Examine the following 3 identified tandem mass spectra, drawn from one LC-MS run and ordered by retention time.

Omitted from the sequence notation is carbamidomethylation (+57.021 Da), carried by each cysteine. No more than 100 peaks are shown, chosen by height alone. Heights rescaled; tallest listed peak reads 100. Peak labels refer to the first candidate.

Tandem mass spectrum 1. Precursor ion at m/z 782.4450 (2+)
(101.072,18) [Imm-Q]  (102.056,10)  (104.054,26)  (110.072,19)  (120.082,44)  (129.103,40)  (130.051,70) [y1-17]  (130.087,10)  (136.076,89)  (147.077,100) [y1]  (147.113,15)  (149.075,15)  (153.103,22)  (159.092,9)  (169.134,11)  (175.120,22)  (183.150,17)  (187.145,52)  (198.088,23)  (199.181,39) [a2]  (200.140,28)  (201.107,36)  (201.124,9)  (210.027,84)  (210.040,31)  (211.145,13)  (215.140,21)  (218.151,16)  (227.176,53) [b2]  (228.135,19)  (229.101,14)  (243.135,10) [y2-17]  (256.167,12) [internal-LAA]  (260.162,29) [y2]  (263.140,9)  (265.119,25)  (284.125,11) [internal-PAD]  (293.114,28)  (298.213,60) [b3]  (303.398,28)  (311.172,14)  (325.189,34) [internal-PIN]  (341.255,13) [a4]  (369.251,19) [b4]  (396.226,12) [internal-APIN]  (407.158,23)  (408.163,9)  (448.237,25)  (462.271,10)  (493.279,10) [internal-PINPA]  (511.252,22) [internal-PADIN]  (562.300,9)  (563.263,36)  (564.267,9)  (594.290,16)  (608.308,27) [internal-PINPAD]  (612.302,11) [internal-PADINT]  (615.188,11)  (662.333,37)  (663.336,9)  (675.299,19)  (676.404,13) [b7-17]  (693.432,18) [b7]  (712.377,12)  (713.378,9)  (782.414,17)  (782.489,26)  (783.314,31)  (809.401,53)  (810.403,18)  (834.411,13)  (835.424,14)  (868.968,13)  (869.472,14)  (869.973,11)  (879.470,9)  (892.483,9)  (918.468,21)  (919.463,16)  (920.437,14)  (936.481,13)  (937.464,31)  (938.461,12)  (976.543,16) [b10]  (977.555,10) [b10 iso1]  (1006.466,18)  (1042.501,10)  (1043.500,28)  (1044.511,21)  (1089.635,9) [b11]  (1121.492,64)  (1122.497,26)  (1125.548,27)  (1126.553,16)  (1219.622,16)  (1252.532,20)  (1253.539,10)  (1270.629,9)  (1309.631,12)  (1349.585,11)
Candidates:
  ILAAPINPADINTIQ	99%
Formula: C70H118N18O22 | Calculated monoisotopic mass: 1562.8668 Da | Error: +5.5 ppm | Backbone bonds with an ion: 8 of 14 | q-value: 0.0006 | Specificity: one end was not made by the enzyme

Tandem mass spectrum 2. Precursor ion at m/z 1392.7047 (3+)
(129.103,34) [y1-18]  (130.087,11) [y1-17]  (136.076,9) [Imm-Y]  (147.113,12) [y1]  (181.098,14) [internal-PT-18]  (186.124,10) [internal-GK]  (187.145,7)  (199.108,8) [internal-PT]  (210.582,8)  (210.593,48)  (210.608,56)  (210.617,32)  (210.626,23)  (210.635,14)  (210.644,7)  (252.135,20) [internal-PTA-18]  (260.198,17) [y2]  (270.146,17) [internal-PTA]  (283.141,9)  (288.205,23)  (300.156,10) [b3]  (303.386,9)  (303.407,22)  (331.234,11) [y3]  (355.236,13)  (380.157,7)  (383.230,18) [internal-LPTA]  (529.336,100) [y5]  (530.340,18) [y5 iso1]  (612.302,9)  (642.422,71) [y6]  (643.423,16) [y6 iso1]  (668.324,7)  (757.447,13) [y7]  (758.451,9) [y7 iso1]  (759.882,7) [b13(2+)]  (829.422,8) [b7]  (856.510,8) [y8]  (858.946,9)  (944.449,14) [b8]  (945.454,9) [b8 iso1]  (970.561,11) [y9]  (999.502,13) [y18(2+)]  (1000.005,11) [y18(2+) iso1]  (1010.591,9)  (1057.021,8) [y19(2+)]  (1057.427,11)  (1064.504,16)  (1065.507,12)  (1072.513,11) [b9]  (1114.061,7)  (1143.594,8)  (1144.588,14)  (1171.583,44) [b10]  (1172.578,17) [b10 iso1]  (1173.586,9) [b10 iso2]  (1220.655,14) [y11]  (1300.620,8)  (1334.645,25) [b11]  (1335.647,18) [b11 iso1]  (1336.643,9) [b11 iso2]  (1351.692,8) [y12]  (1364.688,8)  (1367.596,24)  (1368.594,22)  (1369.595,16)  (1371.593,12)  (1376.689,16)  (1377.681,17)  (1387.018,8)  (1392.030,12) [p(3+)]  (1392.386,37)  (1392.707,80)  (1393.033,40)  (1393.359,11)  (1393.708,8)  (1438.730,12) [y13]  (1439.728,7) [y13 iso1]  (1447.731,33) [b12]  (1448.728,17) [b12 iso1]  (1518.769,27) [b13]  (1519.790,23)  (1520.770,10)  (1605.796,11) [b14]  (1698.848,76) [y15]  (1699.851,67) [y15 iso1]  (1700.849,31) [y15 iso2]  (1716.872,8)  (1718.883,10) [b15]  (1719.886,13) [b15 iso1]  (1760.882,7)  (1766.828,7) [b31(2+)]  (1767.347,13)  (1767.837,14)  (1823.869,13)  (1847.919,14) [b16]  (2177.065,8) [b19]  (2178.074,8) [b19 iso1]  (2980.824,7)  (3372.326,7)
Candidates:
  LADLMERDQVYLASLETLDNGKPYSMSYNVDLPTAIK via the M+2 peak	95%
  LADLMERDQVYLASLETLDN[+0.9840]GKPYSMSYNVDLPTAIK via the M+1 peak	5%
The 1 Da shift has two readings: isotope or deamidation.
Formula: C184H293N45O61S2 | Calculated monoisotopic mass: 4173.0650 Da | Backbone bonds with an ion: 25 of 36 | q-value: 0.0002

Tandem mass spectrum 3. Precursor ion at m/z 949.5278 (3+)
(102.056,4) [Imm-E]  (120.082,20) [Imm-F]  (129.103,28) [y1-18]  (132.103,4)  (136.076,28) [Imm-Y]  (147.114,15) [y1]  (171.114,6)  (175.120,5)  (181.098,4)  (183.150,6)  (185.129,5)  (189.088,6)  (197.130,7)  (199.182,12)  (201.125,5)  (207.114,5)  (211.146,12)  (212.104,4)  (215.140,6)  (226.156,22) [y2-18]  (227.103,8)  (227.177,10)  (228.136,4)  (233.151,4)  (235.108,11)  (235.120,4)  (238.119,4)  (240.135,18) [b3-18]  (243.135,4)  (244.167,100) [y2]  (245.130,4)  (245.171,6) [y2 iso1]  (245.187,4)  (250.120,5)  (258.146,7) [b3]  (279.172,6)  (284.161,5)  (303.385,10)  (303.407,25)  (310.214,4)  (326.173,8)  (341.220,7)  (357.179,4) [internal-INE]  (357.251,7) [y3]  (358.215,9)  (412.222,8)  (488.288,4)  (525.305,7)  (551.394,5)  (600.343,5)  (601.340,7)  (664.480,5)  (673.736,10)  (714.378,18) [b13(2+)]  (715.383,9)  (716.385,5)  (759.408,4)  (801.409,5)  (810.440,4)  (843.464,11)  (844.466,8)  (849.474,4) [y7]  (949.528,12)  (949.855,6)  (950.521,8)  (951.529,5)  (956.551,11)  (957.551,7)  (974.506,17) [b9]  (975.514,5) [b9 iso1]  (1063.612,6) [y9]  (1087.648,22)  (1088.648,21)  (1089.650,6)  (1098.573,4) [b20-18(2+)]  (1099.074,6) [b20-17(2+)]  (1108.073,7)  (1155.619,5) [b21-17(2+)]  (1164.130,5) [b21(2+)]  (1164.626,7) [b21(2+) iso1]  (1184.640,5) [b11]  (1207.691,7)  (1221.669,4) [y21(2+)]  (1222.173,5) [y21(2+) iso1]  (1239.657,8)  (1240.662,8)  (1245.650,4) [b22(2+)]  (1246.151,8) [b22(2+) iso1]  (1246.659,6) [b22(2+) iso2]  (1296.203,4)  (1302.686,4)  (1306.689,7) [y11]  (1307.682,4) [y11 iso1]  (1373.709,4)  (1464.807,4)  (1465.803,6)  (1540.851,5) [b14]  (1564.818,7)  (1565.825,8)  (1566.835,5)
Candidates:
  GSIFDGIQRPLKDINELTESIYIPK	90%
Formula: C129H208N32O40 | Calculated monoisotopic mass: 2845.5226 Da | Error: +13.7 ppm | Backbone bonds with an ion: 12 of 24 | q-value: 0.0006 | Protein's organism: Drosophila melanogaster | Specificity: one end was not made by the enzyme

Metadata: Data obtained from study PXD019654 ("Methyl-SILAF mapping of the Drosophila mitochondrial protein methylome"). Derived from Drosophila melanogaster. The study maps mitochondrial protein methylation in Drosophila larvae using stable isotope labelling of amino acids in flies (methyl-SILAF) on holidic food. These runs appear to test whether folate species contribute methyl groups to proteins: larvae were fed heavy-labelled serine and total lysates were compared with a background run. Larvae grown on holidic food with light or isotope-labelled serine; total larval proteins reduced, alkylated, trypsin-digested, desalted on C18; LC-MS/MS on Q Exactive HF. The digestion used trypsin. Precursors were fragmented using HCD.